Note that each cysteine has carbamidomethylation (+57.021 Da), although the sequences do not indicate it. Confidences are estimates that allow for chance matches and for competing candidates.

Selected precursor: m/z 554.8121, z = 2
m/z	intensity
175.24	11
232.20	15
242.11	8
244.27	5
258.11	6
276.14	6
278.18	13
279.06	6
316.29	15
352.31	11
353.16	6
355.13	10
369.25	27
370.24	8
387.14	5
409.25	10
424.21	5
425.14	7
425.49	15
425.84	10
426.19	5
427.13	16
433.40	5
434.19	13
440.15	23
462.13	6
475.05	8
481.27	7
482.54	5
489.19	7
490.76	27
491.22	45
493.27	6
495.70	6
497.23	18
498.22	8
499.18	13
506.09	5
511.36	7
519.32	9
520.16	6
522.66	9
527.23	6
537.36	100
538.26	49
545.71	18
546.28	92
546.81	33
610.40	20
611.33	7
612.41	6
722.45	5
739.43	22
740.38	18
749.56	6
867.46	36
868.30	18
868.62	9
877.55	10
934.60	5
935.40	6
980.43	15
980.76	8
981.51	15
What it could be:
* KLQELQHGR: firm
Molecular formula: C47H81N17O14
Calculated mass: 1107.6149 Da
Neutral mass: 1107.610 Da
Order not fixed by the main ion series: none
Annotation:
  175.24 y1
  232.20 y2
  242.11 b2
  352.31 b3-H2O
  369.25 y3
  434.19 y7++
  481.27 b4-H2O
  491.22 y8++
  497.23 y4
  498.22 y4 iso1
  499.18 b4
  546.28 p-H2O++
  610.40 y5
  611.33 y5 iso1
  612.41 b5
  739.43 y6
  867.46 y7
  868.30 y7 iso1
  877.55 b7
  934.60 b8
  980.43 y8

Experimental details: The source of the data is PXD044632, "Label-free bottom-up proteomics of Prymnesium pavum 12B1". The sample was prepared from Prymnesium parvum. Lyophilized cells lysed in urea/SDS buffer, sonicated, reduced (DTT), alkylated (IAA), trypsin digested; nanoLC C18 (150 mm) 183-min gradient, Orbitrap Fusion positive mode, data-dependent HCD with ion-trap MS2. The sample: strain: 12B1; material: lyophilized cell pellet; extract: tryptic peptides (urea/SDS lysate). Proteolytic enzyme: trypsin. Setup: Orbitrap Fusion, CID. Fragment m/z values are accurate only to about 0.5.